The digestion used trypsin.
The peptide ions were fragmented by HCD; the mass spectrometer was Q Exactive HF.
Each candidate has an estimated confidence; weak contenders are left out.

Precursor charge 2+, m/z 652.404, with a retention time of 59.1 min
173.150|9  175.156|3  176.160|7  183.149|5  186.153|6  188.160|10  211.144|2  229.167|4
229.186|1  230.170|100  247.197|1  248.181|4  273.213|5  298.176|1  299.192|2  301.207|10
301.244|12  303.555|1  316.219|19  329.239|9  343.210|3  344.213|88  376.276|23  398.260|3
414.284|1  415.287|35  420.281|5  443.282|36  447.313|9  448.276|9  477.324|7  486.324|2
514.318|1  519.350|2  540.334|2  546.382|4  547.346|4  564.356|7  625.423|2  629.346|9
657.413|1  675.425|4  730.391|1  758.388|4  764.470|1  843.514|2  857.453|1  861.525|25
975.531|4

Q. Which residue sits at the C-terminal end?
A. K, lysine.

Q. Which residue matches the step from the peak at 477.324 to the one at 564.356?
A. For a gap of 87.032, the match is serine (S), with residue mass 87.032.

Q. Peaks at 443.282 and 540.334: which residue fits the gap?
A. The gap equals 97.052 and corresponds to proline (P), which has a residue mass of 97.053.

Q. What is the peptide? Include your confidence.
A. {"(tmt)-NVPISSTK(tmt)": "99%"}

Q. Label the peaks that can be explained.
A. 376.276 [y1]; 477.324 [y2]; 564.356 [y3]; 764.470 [y5]; 861.525 [y6]; 344.213 [b1]; 443.282 [b2]; 540.334 [b3]; 843.514 [y6-H2O]; 316.219 [a1]; 415.287 [a2]; 183.149 [internal PI-CO]; 211.144 [internal PI]; 298.176 [internal PIS]; 230.170 [whole tag]
Probably co-isolated: (tmt)-VNADEVAK(tmt)/2 at m/z 652.39, with 447.313 [y2]; 514.318 [b3]; 546.382 [y3]; 629.346 [b4]; 675.425 [y4]; 758.388 [b5]; 857.453 [b6]; 975.531 [y7]